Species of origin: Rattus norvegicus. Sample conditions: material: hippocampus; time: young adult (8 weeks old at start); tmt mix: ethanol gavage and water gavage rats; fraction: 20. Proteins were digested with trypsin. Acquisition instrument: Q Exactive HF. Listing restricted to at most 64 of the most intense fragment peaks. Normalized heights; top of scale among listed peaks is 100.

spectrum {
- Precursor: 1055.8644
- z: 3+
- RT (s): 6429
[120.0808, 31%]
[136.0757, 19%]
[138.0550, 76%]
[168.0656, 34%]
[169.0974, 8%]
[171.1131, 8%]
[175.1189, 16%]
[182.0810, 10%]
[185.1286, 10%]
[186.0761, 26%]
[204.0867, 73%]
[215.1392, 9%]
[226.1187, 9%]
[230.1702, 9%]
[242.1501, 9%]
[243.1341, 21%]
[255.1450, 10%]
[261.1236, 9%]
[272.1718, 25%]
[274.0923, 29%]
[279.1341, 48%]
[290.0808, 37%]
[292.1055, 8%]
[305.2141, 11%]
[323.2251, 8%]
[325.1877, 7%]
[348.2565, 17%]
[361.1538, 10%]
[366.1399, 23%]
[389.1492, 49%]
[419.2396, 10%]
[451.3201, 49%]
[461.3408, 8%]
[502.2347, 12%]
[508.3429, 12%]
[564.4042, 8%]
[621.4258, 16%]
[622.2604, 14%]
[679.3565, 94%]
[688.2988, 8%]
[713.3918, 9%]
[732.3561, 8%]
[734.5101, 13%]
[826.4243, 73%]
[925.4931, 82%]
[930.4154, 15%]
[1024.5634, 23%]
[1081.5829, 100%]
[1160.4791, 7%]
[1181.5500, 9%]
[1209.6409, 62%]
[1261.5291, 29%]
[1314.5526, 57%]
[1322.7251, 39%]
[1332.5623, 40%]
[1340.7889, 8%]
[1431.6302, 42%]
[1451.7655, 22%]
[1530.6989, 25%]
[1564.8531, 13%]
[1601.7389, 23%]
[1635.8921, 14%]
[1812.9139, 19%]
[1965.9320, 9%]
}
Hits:
1. C(+57.02)EVIEGLEDDTAVVALELQGVVFPYFPR, confident
PTMs: carbamidomethylation on C1
Monoisotopic mass: 3164.5740 Da
Error: -0.8 ppm
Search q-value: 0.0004
From protein: Hyaluronan and proteoglycan link protein 1 (Hapln1, P03994)
Species: Rattus norvegicus
Neutral mass: 3164.571 Da
Assigned peaks:
* 175.1189 = y1
* 272.1718 = y2
* 419.2396 = y3
* 679.3565 = y5
* 826.4243 = y6
* 925.4931 = y7
* 1024.5634 = y8
* 1081.5829 = y9
* 1209.6409 = y10
* 1322.7251 = y11
* 1451.7655 = y12
* 1564.8531 = y13
* 1635.8921 = y14
* 290.0808 = b2
* 389.1492 = b3
* 502.2347 = b4
* 688.2988 = b6
* 930.4154 = b8
* 1160.4791 = b10
* 1261.5291 = b11
* 1332.5623 = b12
* 1431.6302 = b13
* 1530.6989 = b14
* 1601.7389 = b15
* 255.1450 = y2-NH3
* 1314.5526 = b12-H2O
* 361.1538 = a3
* 171.1131 = int GL
* 185.1286 = int AL
* 215.1392 = int IE-CO
* 242.1501 = int LQ
* 243.1341 = int IE
* 261.1236 = int PY
* 120.0808 = imm F
* 136.0757 = imm Y